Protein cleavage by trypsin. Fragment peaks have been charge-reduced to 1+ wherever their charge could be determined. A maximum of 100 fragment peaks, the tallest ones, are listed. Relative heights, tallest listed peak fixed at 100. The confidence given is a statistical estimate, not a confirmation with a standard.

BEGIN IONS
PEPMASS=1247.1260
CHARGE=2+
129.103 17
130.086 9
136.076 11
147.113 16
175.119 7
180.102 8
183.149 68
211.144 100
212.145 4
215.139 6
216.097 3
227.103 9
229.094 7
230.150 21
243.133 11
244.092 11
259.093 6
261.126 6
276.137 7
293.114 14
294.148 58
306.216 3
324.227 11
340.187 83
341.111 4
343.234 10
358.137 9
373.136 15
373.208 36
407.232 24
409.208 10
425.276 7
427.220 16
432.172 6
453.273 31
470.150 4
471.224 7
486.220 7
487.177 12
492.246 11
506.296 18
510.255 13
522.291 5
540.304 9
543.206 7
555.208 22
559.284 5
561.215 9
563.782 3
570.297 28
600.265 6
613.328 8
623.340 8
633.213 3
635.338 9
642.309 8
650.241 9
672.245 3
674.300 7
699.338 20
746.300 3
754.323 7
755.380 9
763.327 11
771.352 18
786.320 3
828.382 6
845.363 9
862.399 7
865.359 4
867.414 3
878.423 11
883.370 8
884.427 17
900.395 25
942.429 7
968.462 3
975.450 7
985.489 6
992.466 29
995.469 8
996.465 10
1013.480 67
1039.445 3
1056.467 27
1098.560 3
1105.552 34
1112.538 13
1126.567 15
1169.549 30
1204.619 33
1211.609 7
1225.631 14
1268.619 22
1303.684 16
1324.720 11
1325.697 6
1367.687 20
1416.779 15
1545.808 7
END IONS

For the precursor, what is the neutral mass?
Taking the proton mass 1.00728 off the m/z and then multiplying by 2 gives 2492.237 Da.

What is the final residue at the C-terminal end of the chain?
K (lysine).

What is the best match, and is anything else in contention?
IPIESTNEEIVVINNEEYIM(+15.99)K
Confidence: secure

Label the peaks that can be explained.
211.144 -> b2+ | 340.187 -> internal PIE | 183.149 -> a2+ | 1013.480 -> b9+ | 294.148 -> y2+ | 1105.552 -> y9-CH4SO+ | 1204.619 -> y10-CH4SO+ | 453.273 -> b4+ | 1169.549 -> y9+ | 992.466 -> y8-CH4SO+ | 570.297 -> y4+ | 1056.467 -> y8+ | 407.232 -> y3+ | 1268.619 -> y10+ | 230.150 -> y2-CH4SO+ | 1367.687 -> y11+ | 699.338 -> y5+ | 506.296 -> y4-CH4SO+ | 129.103 -> y1-H2O+ | 884.427 -> b8+ | 147.113 -> y1+ | 1303.684 -> y11-CH4SO+ | 427.220 -> internal PIES | 1126.567 -> b10+ | 1416.779 -> y12-CH4SO+ | 373.136 -> internal NEE | 293.114 -> internal EY | 1225.631 -> b11+ | 487.177 -> internal NNEE | 244.092 -> internal NE | 324.227 -> b3+ | 243.133 -> internal IE | 136.076 -> immonium Y | 878.423 -> y7-CH4SO+ | 996.465 -> b9-NH3+ | 343.234 -> y3-CH4SO+ | 358.137 -> internal NNE | 130.086 -> y1-NH3+ | 635.338 -> y5-CH4SO+ | 540.304 -> b5+ | 642.309 -> internal PIESTN | 623.340 -> b6-H2O+ | 995.469 -> b9-H2O+ | 942.429 -> y7+ | 486.220 -> internal NEEI | 1545.808 -> y13-CH4SO+ | 425.276 -> a4+ | 276.137 -> y2-H2O+ | 229.094 -> internal NN | 261.126 -> internal IM(+15.99) | 215.139 -> internal IE-CO | 259.093 -> internal EE | 985.489 -> a9+ | 432.172 -> internal ESTN | 828.382 -> y6+ | 522.291 -> b5-H2O+ | 306.216 -> b3-H2O+ | 1039.445 -> y8-NH3+ | 968.462 -> y16-H2O++ | 867.414 -> b8-NH3+ | 216.097 -> internal TN

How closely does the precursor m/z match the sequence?
Computed m/z 1247.1251, giving +0.7 ppm error.

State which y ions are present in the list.
y1, y2, y3, y4, y5, y6, y7, y8, y9, y10 and y11.

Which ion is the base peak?
Assignment for m/z 211.144: b2+, i.e. the first 2 residues (IP), charge 1+.